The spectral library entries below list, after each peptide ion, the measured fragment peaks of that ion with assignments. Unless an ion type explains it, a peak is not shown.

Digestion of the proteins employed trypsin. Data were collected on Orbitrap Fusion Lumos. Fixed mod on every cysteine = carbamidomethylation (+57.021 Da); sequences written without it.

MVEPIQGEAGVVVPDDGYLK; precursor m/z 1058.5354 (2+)
* 183.1493 -> 152 [int PI-CO];
* 203.1210 -> 182 [a2];
* 211.1439 -> 81 [int PI];
* 231.1166 -> 106 [b2];
* 260.1976 -> 61 [y2];
* 315.1310 -> 68 [int QGE];
* 328.1143 -> 81 [int PDD];
* 336.1197 -> 46 [int DGY];
* 339.2036 -> 192 [int PIQ];
* 360.1590 -> 52 [b3];
* 385.1372 -> 50 [int PDDG];
* 480.2829 -> 124 [y4];
* 548.2006 -> 115 [int PDDGY];
* 595.3097 -> 155 [y5];
* 596.3032 -> 65 [int PIQGEA];
* 661.2850 -> 76 [int PDDGYL];
* 789.3793 -> 59 [y7-H2O];
* 807.3884 -> 999 [y7];
* 906.4569 -> 242 [y8];
* 1005.5245 -> 158 [y9];
* 1161.6150 -> 138 [y11];
* 1232.6522 -> 107 [y12];
* 1418.7128 -> 107 [y14]
P(correct): 99%

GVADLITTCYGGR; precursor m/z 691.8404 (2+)
* 175.1186 -> 77 [y1];
* 228.1339 -> 57 [b3];
* 343.1601 -> 95 [b4];
* 428.2517 -> 48 [a5];
* 452.2244 -> 45 [y4];
* 456.2437 -> 80 [b5];
* 612.2585 -> 76 [y5];
* 713.3020 -> 202 [y6];
* 814.3505 -> 999 [y7];
* 927.4337 -> 665 [y8];
* 1040.5195 -> 186 [y9];
* 1155.5505 -> 165 [y10];
* 1226.5822 -> 133 [y11]
P(correct): 99%

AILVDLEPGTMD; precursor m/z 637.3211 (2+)
* 155.0814 -> 77 [int PG];
* 157.1335 -> 343 [a2];
* 185.1286 -> 467 [b2];
* 185.1652 -> 94 [int LV-CO];
* 201.1236 -> 71 [int DL-CO];
* 205.1005 -> 75 [int TM-CO];
* 213.1602 -> 63 [int LV];
* 229.1185 -> 80 [int DL];
* 233.0951 -> 73 [int TM];
* 238.1188 -> 153 [int PGT-H2O];
* 256.1292 -> 366 [int PGT];
* 265.0854 -> 301 [y2];
* 298.2129 -> 396 [b3];
* 328.1866 -> 285 [int LVD];
* 358.1610 -> 85 [int DLE];
* 387.1690 -> 104 [int PGTM];
* 397.2822 -> 54 [b4];
* 502.1976 -> 359 [y5-H2O];
* 512.3062 -> 133 [b5];
* 520.2066 -> 999 [y5];
* 625.3914 -> 69 [b6];
* 754.4336 -> 63 [b7]
P(correct): 99%